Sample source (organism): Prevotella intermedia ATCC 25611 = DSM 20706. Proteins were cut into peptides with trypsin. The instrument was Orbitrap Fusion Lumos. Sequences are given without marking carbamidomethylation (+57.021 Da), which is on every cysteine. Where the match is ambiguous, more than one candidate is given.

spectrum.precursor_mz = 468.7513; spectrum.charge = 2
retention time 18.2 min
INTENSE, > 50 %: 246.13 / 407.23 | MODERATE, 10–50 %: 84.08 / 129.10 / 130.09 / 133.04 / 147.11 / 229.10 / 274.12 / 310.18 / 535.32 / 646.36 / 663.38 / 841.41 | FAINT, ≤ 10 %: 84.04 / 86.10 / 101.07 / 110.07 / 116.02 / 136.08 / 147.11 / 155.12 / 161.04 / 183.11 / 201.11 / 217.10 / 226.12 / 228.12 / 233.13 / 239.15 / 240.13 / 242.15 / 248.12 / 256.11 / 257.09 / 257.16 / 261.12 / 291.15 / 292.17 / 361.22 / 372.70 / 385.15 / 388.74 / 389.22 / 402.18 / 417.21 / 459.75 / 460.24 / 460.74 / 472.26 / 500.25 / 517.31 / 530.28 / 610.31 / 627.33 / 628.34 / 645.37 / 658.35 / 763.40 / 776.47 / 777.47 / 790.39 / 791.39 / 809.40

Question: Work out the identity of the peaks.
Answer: 147.11 [y1 +K], 310.18 [y2 +Y], 407.23 [y3 +P], 535.32 [y4 +K], 663.38 [y5 +Q], 776.47 [y6 +I], 388.74 [y6++], 274.12 [b2 +CI], 402.18 [b3 +Q], 530.28 [b4 +K], 627.33 [b5 +P], 790.39 [b6 +Y], 129.10 [y1-H2O], 130.09 [y1-NH3], 292.17 [y2-H2O], 389.22 [y3-H2O], 517.31 [y4-H2O], 646.36 [y5-NH3], 256.11 [b2-H2O], 385.15 [b3-NH3], 610.31 [b5-NH3], 133.04 [a1], 246.13 [a2], 459.75 [precursor-H2O++], 460.24 [precursor-NH3++], 233.13 [internal-PY-CO], 242.15 [internal-IQ], 257.16 [internal-QK], 261.12 [internal-PY], 84.04 [immonium Q-NH3], 84.08 [immonium K-NH3], 86.10 [immonium L/I], 101.07 [immonium Q], 136.08 [immonium Y]

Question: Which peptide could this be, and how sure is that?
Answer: CIQKPYK, probability 0.99